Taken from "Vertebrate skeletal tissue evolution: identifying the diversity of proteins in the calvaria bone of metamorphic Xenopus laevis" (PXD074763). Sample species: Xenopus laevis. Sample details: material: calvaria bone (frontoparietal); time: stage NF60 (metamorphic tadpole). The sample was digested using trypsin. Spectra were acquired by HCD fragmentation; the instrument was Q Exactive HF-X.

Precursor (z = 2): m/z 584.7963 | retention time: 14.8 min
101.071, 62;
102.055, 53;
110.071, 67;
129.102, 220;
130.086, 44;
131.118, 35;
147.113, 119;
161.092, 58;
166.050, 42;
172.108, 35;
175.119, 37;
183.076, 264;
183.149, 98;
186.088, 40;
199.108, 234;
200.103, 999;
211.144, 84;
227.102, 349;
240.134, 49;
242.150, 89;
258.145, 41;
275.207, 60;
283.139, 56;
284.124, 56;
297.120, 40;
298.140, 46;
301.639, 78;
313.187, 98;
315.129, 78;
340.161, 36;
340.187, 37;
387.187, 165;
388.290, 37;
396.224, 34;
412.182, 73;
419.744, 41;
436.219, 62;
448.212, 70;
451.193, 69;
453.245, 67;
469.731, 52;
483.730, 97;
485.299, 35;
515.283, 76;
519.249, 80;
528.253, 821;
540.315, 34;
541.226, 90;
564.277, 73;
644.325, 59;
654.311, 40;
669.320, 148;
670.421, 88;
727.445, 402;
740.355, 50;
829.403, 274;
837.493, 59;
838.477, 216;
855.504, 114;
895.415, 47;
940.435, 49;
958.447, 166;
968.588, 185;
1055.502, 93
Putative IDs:
* IPEGQEKPEAA, 99%
Chemical formula: C50H81N13O19
Calculated mass: 1167.5772 Da
Precursor error: +0.8 ppm
Cleavages seen: 7 of 10
Order taken from the database: G4-Q5, P8-E9
Ions assigned:
m/z 161.092: y2
m/z 387.187: y4
m/z 515.283: y5
m/z 258.145: y5++
m/z 644.325: y6
m/z 829.403: y8
m/z 958.447: y9
m/z 1055.502: y10
m/z 528.253: y10++
m/z 211.144: b2
m/z 340.187: b3
m/z 654.311: b6
m/z 940.435: y9-H2O
m/z 519.249: y10-H2O++
m/z 183.149: a2
m/z 284.124: PEG internal
m/z 297.120: EGQ-H2O internal
m/z 298.140: PEA internal
m/z 315.129: EGQ internal
m/z 412.182: PEGQ internal
m/z 541.226: PEGQE internal
m/z 669.320: PEGQEK internal
m/z 101.071: Q immonium
m/z 102.055: E immonium